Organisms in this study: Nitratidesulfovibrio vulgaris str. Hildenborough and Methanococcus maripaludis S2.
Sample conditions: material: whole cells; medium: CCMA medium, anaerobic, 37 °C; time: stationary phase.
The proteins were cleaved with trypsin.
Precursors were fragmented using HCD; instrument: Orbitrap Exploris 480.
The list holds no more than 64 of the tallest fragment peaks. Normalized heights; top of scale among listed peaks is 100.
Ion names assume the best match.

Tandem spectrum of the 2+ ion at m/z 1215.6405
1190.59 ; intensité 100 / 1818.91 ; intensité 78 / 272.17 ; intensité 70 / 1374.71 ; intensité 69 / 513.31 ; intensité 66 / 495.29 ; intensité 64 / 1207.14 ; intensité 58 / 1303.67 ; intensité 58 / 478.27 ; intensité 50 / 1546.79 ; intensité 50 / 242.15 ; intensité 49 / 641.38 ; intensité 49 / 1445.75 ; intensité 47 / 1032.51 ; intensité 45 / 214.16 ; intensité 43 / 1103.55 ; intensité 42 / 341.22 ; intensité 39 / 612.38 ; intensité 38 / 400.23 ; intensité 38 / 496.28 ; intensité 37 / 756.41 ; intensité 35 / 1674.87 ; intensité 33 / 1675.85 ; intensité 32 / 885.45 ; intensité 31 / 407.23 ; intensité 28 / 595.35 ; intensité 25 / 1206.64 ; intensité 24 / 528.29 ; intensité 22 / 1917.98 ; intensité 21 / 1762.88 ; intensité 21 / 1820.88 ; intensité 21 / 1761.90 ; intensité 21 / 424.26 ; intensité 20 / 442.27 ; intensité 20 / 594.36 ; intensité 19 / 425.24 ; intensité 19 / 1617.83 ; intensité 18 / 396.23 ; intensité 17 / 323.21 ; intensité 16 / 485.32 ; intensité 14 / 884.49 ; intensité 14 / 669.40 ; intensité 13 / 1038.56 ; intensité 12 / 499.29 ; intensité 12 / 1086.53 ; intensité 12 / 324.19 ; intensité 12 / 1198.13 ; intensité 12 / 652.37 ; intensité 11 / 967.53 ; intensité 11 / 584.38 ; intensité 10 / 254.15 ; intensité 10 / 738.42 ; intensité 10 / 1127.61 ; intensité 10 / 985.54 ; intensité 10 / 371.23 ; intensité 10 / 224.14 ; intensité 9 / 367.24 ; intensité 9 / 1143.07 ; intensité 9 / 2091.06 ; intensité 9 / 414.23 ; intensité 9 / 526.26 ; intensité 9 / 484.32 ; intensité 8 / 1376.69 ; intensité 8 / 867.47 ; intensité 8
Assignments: y2 +PR 272.17 | y3 +Q 400.23 | y4 +Q 528.29 | y5 +L 641.38 | y7 +ED 885.45 | y8 +F 1032.51 | y9 +A 1103.55 | y10 +S 1190.59 | y11 +L 1303.67 | y12 +A 1374.71 | y13 +A 1445.75 | y14 +T 1546.79 | y15 +A 1617.83 | y17 +SG 1761.90 | y18 +G 1818.91 | y19 +V 1917.98 | b2 +QI 242.15 | b3 +V 341.22 | b4 +T 442.27 | b5 +A 513.31 | b6 +V 612.38 | b7 +G 669.40 | b10 +SGA 884.49 | b11 +T 985.54 | b13 +AA 1127.61 | b18 1674.87 | y9-17 1086.53 | b2-18 224.14 | b3-18 323.21 | b3-17 324.19 | b4-18 424.26 | b4-17 425.24 | b5-18 495.29 | b5-17 496.28 | b6-18 594.36 | b6-17 595.35 | b7-17 652.37 | b8-18 738.42 | b10-17 867.47 | b11-18 967.53 | b12-18 1038.56 | a2 214.16 | a6 584.38 | parent-18^2 1206.64 | parent-17^2 1207.14 | int. VTAV 371.23
What it could be: {"QIVTAVGSGATAALSAFEDLQQPR": "confident, 99%"}
Mods: none
Elemental formula: C105H172N30O36
Theoretical neutral mass: 2429.2551 Da
Mass error: +4.7 ppm
Explained intensity: 83%
Bond coverage: 20 of 23
Species: Nitratidesulfovibrio vulgaris
Neutral mass: 2429.266 Da
Residues whose order the peaks leave open: Q1-I2, S8-G9, P23-R24